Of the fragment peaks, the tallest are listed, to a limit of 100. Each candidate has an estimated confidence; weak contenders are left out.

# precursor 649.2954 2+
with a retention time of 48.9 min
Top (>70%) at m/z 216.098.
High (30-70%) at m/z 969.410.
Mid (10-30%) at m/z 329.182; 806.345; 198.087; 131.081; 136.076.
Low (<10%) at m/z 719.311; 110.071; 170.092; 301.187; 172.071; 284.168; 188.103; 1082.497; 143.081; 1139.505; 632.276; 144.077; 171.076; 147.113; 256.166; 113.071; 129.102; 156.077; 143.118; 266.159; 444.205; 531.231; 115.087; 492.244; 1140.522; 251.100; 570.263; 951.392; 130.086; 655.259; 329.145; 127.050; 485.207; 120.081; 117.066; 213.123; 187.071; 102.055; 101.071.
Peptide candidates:
1. (+57.02)-TGIYSSTSC(+57.02)HK	85%
Mods: carbamidomethylation on the N-terminus and carbamidomethylation on C9 | Chemical formula: C53H84N16O20S | Theoretical neutral mass: 1296.5769 Da | Matched intensity: 83% | Neutral mass: 1296.576 Da | Residues whose order the peaks leave open: none
Peak labels:
- 147.113: y1+
- 284.168: y2+
- 444.205: y3+
- 531.231: y4+
- 632.276: y5+
- 719.311: y6+
- 806.345: y7+
- 969.410: y8+
- 485.207: y8++
- 1082.497: y9+
- 1139.505: y10+
- 570.263: y10++
- 216.098: b2+
- 329.182: b3+
- 492.244: b4+
- 129.102: y1-H2O+
- 130.086: y1-NH3+
- 266.159: y2-H2O+
- 951.392: y8-H2O+
- 198.087: b2-H2O+
- 131.081: a1+
- 188.103: a2+
- 301.187: a3+
- 110.071: immonium H
- 136.076: immonium Y

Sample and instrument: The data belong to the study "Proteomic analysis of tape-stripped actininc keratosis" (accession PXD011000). The sample comes from Homo sapiens. Enzyme used for proteolysis: trypsin. Spectra were acquired by HCD fragmentation; the instrument was Q Exactive.